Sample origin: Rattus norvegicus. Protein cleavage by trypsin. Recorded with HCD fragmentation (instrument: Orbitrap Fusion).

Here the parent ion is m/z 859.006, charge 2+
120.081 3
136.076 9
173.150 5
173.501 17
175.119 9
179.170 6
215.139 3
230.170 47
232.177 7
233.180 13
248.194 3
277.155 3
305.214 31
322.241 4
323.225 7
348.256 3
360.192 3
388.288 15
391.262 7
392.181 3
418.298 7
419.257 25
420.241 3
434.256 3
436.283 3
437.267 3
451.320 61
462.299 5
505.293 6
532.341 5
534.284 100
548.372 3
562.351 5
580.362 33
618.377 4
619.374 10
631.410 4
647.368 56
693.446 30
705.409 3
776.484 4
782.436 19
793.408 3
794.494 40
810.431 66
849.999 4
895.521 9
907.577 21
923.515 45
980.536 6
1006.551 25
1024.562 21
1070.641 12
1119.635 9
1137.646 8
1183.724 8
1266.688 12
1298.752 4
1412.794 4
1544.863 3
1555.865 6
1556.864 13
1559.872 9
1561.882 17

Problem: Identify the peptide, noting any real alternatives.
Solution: [TMTpro]-NDLYLTLEK[TMTpro] [confident, 99%]

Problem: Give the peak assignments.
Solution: {"b2": 534.28, "b4": 810.43, "y1": 451.32, "b3": 647.37, "b5": 923.52, "y4": 794.49, "y2": 580.36, "intact tag": 305.21, "y3": 693.45, "b6-H2O": 1006.55, "b1": 419.26, "y5": 907.58, "b6": 1024.56, "a4": 782.44, "y6": 1070.64, "b8": 1266.69, "a3": 619.37, "b7-H2O": 1119.64, "immonium Y": 136.08, "a5": 895.52, "b7": 1137.65, "y7": 1183.72, "a1": 391.26, "y2-H2O": 562.35, "precursor-H2O²⁺": 850.00, "y4-H2O": 776.48, "y8": 1298.75, "b4-NH3": 793.41, "internal LY": 277.16, "internal LT": 215.14, "internal DLY": 392.18}